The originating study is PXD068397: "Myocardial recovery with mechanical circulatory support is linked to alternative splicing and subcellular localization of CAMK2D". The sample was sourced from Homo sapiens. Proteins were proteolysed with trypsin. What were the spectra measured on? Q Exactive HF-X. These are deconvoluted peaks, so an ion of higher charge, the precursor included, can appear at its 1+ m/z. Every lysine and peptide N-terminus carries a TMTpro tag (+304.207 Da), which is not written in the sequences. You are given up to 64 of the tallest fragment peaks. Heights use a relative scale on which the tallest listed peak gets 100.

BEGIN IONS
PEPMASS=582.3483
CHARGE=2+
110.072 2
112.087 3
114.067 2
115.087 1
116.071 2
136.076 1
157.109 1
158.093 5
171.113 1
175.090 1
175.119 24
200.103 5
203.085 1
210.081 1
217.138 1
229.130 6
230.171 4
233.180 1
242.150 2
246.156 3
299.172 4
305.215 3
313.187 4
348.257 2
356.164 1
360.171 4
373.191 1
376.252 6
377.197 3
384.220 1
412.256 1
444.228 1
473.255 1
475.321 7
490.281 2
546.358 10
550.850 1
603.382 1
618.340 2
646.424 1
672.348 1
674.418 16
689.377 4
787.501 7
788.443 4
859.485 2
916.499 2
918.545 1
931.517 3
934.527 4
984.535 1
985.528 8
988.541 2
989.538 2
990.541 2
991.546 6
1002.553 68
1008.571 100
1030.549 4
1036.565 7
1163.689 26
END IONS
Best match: AVAQLMAR (very strong)
Chemical formula: C44[13C]7H91N13[15N]2O13S; Calculated mass: 1162.6817 Da; Precursor mass error: +0.3 ppm; Matched intensity: 39%; Cleavages seen: 7 of 7; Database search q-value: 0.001
What each peak is:
m/z 1163.689: parent
m/z 175.119: y1
m/z 674.418: b4
m/z 546.358: b3
m/z 475.321: b2
m/z 787.501: b5
m/z 376.252: b1
m/z 229.130: y2-17
m/z 158.093: y1-17
m/z 313.187: int(AQL)
m/z 689.377: y6
m/z 299.172: int(VAQ)
m/z 788.443: y7
m/z 360.171: y3-17
m/z 246.156: y2
m/z 112.087: Imm-R-17
m/z 305.215: tag ion
m/z 377.197: y3
m/z 490.281: y4
m/z 348.257: a1
m/z 618.340: y5
m/z 444.228: int(AQLM)
m/z 473.255: y4-17
m/z 373.191: int(QLM)
m/z 672.348: y6-17
m/z 157.109: y1-18
m/z 412.256: int(VAQL)
m/z 646.424: a4
m/z 918.545: b6